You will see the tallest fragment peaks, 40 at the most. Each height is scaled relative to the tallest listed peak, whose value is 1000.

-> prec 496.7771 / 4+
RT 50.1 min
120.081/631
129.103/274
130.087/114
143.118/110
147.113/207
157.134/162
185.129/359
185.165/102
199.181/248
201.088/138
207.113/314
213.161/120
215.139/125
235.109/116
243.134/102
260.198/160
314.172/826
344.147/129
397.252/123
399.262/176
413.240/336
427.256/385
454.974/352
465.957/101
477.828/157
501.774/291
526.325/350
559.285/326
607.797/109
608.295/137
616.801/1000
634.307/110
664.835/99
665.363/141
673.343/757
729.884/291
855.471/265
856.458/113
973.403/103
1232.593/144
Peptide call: LAEIVLIDDFSNKEHLK (0.99)
Modifications: none
Intensity explained: 82%
Bond coverage: 11 of 16
Protein: N-acetylgalactosaminyltransferase 7 (GALNT7, Q86SF2)
Location: 239-255
Measured neutral mass: 1983.079 Da
Order not shown by the fragments: L1-A2, S11-H15
Fragment ions: 147.113 -> y1, 260.198 -> y2, 855.471 -> y7, 501.774 -> y8²⁺, 559.285 -> y9²⁺, 1232.593 -> y10, 616.801 -> y10²⁺, 673.343 -> y11²⁺, 185.129 -> b2, 314.172 -> b3, 427.256 -> b4, 526.325 -> b5, 129.103 -> y1-H2O, 130.087 -> y1-NH3, 607.797 -> y10-H2O²⁺, 664.835 -> y11-NH3²⁺, 157.134 -> a2, 399.262 -> a4, 185.165 -> int(IV-CO), 201.088 -> int(AE), 207.113 -> int(FS-CO), 213.161 -> int(IV), 215.139 -> int(EI-CO), 235.109 -> int(FS), 243.134 -> int(EI), 344.147 -> int(IDD), 413.240 -> int(AEIV), 120.081 -> imm(F), 608.295 -> y10-H2O²⁺ isotope

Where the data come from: Source organism: Homo sapiens. The technique used to fragment the peptides was HCD.